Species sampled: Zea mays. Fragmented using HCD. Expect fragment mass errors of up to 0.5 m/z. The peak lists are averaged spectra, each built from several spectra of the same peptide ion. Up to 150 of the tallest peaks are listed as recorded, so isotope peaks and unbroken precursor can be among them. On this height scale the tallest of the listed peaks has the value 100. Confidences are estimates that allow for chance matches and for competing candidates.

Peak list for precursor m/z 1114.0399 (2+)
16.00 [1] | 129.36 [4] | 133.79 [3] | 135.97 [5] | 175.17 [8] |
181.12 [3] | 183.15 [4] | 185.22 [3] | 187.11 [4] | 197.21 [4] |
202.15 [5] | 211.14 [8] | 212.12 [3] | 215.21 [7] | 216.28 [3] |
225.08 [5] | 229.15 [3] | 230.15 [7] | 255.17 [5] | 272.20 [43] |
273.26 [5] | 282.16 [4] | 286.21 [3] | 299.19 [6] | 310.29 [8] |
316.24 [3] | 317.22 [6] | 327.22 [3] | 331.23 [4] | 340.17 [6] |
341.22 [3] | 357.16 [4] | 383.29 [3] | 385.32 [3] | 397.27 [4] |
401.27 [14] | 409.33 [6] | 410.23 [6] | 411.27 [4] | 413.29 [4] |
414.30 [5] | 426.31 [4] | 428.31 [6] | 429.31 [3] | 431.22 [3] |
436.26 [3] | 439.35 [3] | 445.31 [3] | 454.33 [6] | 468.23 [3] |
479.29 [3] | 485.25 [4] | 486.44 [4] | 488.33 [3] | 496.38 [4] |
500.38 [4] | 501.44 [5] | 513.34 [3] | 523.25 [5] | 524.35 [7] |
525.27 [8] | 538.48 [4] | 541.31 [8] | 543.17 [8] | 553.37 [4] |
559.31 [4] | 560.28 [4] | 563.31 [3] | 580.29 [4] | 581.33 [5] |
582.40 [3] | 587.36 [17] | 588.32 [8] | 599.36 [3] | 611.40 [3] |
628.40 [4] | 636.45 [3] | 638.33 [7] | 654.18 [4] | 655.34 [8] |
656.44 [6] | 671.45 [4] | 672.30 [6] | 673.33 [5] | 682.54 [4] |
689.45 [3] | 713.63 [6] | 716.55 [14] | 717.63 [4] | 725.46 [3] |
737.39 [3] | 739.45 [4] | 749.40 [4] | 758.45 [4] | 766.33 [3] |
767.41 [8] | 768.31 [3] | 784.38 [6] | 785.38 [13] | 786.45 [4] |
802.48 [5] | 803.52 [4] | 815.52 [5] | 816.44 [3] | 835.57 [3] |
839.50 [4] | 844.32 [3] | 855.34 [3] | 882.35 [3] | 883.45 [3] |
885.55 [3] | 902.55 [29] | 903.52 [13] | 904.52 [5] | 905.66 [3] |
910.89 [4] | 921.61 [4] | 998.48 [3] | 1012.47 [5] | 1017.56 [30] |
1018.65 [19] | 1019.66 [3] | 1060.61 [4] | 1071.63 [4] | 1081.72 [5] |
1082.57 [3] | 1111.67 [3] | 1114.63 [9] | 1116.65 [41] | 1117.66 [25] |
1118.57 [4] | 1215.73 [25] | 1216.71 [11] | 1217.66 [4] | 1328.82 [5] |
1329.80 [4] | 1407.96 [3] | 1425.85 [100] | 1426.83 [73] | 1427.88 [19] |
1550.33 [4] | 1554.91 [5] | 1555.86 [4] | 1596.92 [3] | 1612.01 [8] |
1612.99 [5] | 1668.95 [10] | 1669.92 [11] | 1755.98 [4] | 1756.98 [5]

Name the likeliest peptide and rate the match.
  EIDNSGGEPLVVDSVESVEPR (prob. 0.99)

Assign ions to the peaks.
175.17 is y1+ +R, 272.20 is y2+ +P, 401.27 is y3+ +E, 500.38 is y4+ +V, 587.36 is y5+ +S, 716.55 is y6+ +E, 815.52 is y7+ +V, 902.55 is y8+ +S, 1017.56 is y9+ +D, 1116.65 is y10+ +V, 1215.73 is y11+ +V, 1328.82 is y12+ +L, 1425.85 is y13+ +P, 1554.91 is y14+ +E, 1668.95 is y16+ +GG, 1755.98 is y17+ +S, 559.31 is b5+, 802.48 is b8+ +GGE, 1012.47 is b10+ +PL, 1111.67 is b11+ +V, 383.29 is y3-H2O+, 885.55 is y8-NH3+, 340.17 is b3-H2O+, 454.33 is b4-H2O+, 541.31 is b5-H2O+, 599.36 is b6-NH3+, 655.34 is b7-H2O+, 784.38 is b8-H2O+, 785.38 is b8-NH3+, 882.35 is b9-NH3+, 215.21 is a2+, 717.63 is y6+ isotope, 786.45 is b8-NH3+ isotope, 816.44 is y7+ isotope, 903.52 is y8+ isotope, 1018.65 is y9+ isotope, 1117.66 is y10+ isotope, 1216.71 is y11+ isotope, 1329.80 is y12+ isotope, 1426.83 is y13+ isotope, 1555.86 is y14+ isotope, 1669.92 is y16+ isotope, 1756.98 is y17+ isotope